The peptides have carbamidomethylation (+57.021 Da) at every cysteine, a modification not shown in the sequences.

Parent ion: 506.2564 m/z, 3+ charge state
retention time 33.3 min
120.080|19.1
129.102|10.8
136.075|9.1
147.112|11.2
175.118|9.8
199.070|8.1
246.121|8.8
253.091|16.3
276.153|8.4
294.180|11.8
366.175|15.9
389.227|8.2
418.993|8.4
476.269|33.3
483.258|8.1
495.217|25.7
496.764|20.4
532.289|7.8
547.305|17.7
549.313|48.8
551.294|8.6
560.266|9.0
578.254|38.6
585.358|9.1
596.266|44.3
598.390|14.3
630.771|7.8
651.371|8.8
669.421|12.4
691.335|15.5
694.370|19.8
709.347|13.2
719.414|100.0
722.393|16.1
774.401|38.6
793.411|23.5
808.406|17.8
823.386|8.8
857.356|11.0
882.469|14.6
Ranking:
1) DHLETLNFASLEK - 0.99
Mods: none
Mass error: -6.3 ppm
Intensity explained: 43%
Bonds covered: 10 of 12
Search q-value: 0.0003
Source protein: Uncharacterized protein (PPAR00522_LOCUS7130, A0A7S0UW77)
Observed mass: 1515.747 Da
Order taken from the database: D1-H2, S10-L11
Fragment matches:
596.266  b_5
578.254  b_5-H2O
476.269  y_4
495.217  b_4
694.370  y_6
120.080  F immonium
808.406  y_7
547.305  y_5
253.091  b_2
366.175  b_3
691.335  b_6-H2O
709.347  b_6
147.112  y_1
129.102  y_1-H2O
823.386  b_7
276.153  y_2

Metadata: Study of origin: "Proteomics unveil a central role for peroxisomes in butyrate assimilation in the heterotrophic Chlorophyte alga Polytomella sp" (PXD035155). Species of origin: Polytomella sp. SAG 198.80. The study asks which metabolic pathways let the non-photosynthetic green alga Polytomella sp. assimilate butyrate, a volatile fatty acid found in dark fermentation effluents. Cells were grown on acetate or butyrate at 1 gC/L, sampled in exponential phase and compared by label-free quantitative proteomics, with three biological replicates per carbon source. The sample: strain: SAG 198.80; material: cells; medium: HAP medium with acetate (1 gC/L); time: exponential growth phase. The digestion used trypsin. Analysis was carried out on Q Exactive HF.